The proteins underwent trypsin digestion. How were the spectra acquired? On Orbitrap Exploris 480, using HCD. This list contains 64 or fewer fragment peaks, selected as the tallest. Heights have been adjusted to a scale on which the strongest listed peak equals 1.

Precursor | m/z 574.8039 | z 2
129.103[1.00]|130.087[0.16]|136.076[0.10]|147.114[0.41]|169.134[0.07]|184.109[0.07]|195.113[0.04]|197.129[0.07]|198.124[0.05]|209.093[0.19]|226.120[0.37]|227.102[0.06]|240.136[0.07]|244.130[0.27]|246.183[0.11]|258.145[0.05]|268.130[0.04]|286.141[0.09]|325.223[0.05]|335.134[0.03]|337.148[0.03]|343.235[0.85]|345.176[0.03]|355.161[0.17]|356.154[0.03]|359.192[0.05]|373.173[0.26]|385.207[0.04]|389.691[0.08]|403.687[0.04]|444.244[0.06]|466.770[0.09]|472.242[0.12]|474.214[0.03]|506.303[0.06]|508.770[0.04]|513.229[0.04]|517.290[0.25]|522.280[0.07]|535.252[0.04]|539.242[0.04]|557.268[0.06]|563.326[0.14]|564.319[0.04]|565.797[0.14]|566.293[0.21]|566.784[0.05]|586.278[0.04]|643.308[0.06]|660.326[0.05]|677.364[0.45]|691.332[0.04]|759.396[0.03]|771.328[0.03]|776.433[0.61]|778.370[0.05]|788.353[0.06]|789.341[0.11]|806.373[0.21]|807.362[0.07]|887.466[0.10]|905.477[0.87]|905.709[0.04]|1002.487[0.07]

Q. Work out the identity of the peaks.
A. 147.114 [y_1 +K] | 246.183 [y_2 +V] | 343.235 [y_3 +P] | 506.303 [y_4 +Y] | 563.326 [y_5 +G] | 677.364 [y_6 +N] | 776.433 [y_7 +V] | 905.477 [y_8 +E] | 517.290 [y_9(2+) +K] | 244.130 [b_2 +DK] | 373.173 [b_3 +E] | 472.242 [b_4 +V] | 643.308 [b_6 +NG] | 806.373 [b_7 +Y] | 403.687 [b_7(2+)] | 1002.487 [b_9 +PV] | 129.103 [y_1-H2O] | 130.087 [y_1-NH3] | 325.223 [y_3-H2O] | 887.466 [y_8-H2O] | 226.120 [b_2-H2O] | 227.102 [b_2-NH3] | 355.161 [b_3-H2O] | 789.341 [b_7-NH3] | 345.176 [a_3] | 444.244 [a_4] | 565.797 [precursor-H2O(2+)] | 566.293 [precursor-NH3(2+)] | 169.134 [int. PV-CO] | 197.129 [int. PV] | 240.136 [int. KE-H2O] | 258.145 [int. KE] | 335.134 [int. NGY] | 136.076 [imm. Y]

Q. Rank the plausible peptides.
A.
- DKEVNGYPVK 0.99

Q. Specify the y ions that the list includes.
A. y1, y2, y3, y4, y5, y6, y7, y8 and y9.